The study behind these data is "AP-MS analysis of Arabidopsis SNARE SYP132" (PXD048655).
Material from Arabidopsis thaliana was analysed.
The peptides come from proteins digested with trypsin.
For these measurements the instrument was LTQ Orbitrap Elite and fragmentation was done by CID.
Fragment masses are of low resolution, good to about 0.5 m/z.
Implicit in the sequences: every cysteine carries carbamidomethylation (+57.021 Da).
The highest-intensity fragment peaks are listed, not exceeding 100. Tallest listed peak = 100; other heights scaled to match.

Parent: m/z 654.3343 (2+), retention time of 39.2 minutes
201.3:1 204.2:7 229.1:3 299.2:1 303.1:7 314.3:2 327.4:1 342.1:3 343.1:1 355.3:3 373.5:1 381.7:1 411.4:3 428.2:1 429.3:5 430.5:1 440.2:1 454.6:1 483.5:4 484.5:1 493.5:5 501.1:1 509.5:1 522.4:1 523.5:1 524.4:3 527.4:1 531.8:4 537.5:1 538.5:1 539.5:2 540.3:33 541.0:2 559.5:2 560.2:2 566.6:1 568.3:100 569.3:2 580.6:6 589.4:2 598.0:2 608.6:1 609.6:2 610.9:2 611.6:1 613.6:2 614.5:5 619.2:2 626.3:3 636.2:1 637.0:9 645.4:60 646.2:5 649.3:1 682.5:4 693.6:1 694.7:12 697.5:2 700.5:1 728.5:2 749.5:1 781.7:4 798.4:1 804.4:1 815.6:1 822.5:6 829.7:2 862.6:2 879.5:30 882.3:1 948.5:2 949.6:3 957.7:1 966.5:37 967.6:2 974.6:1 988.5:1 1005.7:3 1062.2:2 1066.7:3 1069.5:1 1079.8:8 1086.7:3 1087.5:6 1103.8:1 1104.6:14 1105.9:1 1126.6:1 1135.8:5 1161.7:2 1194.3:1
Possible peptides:
  IDISGQNSW(+3.99)VGK (90%)
Mass error: +1.8 ppm | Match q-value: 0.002 | Measured neutral mass: 1306.654 Da
Assigned peaks:
645.4	p-H2O^2
966.5	y9
540.3	y10^2
879.5	y8
1104.6	b10
694.7	y6
1079.8	y10
303.1	y3
204.2	y2
1087.5	b10-NH3
822.5	y7
580.6	y5
429.3	b4
493.5	y4
614.5	b6
949.6	y9-NH3
1005.7	b9
229.1	b2
411.4	b4-H2O
1086.7	b10-H2O
598.0	y11^2
314.3	a3
967.6	y9 iso1